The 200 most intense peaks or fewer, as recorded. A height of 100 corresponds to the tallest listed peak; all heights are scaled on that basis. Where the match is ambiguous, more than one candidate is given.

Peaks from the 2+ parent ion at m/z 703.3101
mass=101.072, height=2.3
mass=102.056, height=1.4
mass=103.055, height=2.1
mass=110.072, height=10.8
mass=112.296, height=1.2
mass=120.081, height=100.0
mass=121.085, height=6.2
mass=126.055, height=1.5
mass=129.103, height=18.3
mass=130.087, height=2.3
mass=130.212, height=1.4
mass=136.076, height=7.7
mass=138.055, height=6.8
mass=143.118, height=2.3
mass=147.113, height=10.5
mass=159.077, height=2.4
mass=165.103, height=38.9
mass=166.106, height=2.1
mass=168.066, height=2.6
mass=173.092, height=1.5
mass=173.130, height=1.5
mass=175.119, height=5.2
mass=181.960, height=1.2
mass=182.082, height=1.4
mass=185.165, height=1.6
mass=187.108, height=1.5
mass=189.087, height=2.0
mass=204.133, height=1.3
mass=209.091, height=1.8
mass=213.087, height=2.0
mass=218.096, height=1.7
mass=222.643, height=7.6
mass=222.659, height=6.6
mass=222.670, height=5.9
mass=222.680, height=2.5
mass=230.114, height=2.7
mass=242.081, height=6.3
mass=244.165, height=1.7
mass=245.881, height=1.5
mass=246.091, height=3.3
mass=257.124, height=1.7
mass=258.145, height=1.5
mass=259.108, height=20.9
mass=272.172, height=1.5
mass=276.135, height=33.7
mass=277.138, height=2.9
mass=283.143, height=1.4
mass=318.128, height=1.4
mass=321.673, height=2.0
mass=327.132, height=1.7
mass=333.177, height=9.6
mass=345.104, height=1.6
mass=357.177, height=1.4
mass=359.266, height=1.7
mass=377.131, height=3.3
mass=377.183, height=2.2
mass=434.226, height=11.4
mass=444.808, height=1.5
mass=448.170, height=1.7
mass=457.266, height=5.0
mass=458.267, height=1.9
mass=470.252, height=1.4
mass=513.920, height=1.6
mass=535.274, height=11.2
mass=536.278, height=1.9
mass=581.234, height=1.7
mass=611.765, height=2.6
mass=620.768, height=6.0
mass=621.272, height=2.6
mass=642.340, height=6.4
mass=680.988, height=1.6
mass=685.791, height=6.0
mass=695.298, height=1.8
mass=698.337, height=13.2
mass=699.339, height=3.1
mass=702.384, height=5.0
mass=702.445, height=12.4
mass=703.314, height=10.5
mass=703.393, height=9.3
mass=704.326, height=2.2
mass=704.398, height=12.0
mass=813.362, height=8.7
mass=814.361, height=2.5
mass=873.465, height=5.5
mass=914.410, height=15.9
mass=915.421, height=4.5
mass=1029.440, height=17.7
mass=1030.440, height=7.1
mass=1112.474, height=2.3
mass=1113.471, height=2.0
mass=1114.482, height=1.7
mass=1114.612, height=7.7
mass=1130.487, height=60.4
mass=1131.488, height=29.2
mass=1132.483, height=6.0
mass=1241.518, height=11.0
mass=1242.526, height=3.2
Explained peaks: 147.113 y1 +K | 333.177 y3 +GE | 434.226 y4 +T | 535.274 y5 +T | 698.337 y6 +Y | 813.362 y7 +D | 914.410 y8 +T | 1029.440 y9 +D | 1130.487 y10 +T | 276.135 b2 +FQ | 377.183 b3 +T | 129.103 y1-18 | 130.087 y1-17 | 258.145 y2-18 | 620.768 y11-18(2+) | 259.108 b2-17 | 703.314 parent(2+) | 159.077 int. TG | 230.114 int. QT | 318.128 int. TDT | 101.072 imm(Q) | 102.056 imm(E) | 120.081 imm(F) | 136.076 imm(Y) | 121.085 imm(F) 13C | 277.138 b2 13C | 536.278 y5 13C | 621.272 y11-18(2+) 13C | 699.339 y6 13C | 814.361 y7 13C | 915.421 y8 13C | 1030.440 y9 13C | 1131.488 y10 13C | 1132.483 y10 13C2
Putative IDs:
  FQTDTDYTTGEK - 99%
Modifications: none | Molecular formula: C60H88N14O25 | Error: +0.8 ppm | Share of listed intensity explained: 64% | Species: Homo sapiens | Measured neutral mass: 1404.606 Da

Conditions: Sample from Homo sapiens. Sample details: material: bladder tissue; method: LC-MS/MS, Q Exactive HF. Fragmentation: HCD.